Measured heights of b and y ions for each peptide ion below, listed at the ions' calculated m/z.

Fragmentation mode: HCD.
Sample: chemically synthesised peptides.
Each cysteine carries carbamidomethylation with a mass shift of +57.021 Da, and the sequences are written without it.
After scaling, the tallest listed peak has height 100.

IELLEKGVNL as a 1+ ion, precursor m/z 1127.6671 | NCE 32
243.134 83 b2
246.145 3 y2
356.218 100 b3
469.302 17 b4
530.330 47 y5
598.345 14 b5
659.372 17 y6
726.440 6 b6
772.456 6 y7
783.461 47 b7
882.529 26 b8
885.540 5 y8
996.572 9 b9

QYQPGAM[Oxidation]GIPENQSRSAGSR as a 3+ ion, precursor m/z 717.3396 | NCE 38
175.119 27 y1
292.129 32 b2
319.172 4 y3
420.188 26 b3
477.242 10 y5
481.742 17 y9^2
594.789 100 y11^2
651.331 8 y12^2
679.842 44 y13^2
753.360 8 y14^2
788.878 7 y15^2
817.389 19 y16^2
865.916 40 y17^2
962.476 5 y9
1188.535 11 b11
1188.572 11 y11

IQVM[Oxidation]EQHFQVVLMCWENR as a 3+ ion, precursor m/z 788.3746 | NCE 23
175.119 4 y1
242.150 56 b2
289.162 4 y2
341.218 11 b3
418.204 7 y3
448.181 6 y6^2
504.723 5 y7^2
579.274 29 b9^2
604.284 13 y4
628.808 44 b10^2
678.342 54 b11^2
734.884 29 b12^2
745.355 13 b6
764.314 38 y5
800.405 6 b13^2
895.355 39 y6
1008.439 43 y7
1011.953 31 y15^2
1029.482 13 b8
1061.487 100 y16^2
1107.507 23 y8
1125.516 5 y17^2
1206.576 6 y9
1256.609 4 b10

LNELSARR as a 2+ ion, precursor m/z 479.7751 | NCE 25
175.119 73 y1
228.134 58 b2
301.690 100 y5^2
357.177 52 b3
366.212 14 y6^2
423.233 79 y7^2
489.289 54 y4
602.373 23 y5
731.416 32 y6
784.431 99 b7

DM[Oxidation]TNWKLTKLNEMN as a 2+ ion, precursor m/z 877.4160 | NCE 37
133.061 73 y1
263.070 100 b2
264.101 53 y2
364.117 24 b3
453.213 11 b7^2
478.160 18 b4
545.800 7 y9^2
664.240 15 b5
748.366 16 y6
849.413 21 y7
905.419 17 b7
962.498 15 y8